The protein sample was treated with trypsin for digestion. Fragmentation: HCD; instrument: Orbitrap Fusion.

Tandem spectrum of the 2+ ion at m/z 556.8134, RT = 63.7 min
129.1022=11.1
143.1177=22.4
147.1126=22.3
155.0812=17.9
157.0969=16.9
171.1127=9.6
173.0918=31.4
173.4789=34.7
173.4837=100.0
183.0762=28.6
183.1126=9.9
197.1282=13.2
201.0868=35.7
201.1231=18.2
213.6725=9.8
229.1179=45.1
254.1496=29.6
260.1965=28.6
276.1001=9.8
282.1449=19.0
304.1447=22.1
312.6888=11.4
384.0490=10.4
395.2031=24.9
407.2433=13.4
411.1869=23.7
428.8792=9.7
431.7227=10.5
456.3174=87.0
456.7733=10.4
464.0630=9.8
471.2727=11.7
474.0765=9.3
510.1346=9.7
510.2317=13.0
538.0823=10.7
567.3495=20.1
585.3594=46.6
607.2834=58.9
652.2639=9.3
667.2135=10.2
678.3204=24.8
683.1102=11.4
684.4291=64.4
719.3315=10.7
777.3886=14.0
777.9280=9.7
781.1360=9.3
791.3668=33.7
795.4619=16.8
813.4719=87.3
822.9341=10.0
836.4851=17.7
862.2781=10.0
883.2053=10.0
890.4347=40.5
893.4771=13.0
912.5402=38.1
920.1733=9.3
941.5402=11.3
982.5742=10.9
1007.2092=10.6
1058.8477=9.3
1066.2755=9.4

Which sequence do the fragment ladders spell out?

At charge 2+, a precursor m/z of 556.8134 gives a neutral mass of 1111.612 Da.

y ions: C-terminus first, starting mass water plus a proton (19.018):
y1 147.1126: +128.0948 = K
y2 260.1965: +113.0839 = L/I
y4 456.3174: +196.1209 = a gap that may be P + V (this step gives no order)
y5 585.3594: +129.0420 = E
y6 684.4291: +99.0697 = V
y7 813.4719: +129.0428 = E
y8 912.5402: +99.0683 = V
Gap from the last y ion to MH+: 200.08 = a gap that may be A + E (this step gives no order)

From these steps alone: [200.08]VEVE[196.1209]LK. L stands for leucine or isoleucine, which have the same mass.

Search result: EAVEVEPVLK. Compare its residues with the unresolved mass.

200.08 Da is EA, whose residues add up to 200.080.
196.1209 Da is PV, whose residues add up to 196.121.
Its calculated mass is 1111.612 Da, and the precursor gives 1111.612.

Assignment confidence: 99%
What each peak is:
129.1022 → y1-H2O
143.1177 → int(AV-CO)
147.1126 → y1
171.1127 → int(AV)
173.0918 → a2
183.0762 → b2-H2O
197.1282 → int(PV)
201.0868 → b2
201.1231 → int(VE-CO)
229.1179 → int(VE)
260.1965 → y2
282.1449 → b3-H2O
407.2433 → y7²⁺
411.1869 → b4-H2O
456.3174 → y4
456.7733 → y8²⁺
567.3495 → y5-H2O
585.3594 → y5
684.4291 → y6
795.4619 → y7-H2O
813.4719 → y7
912.5402 → y8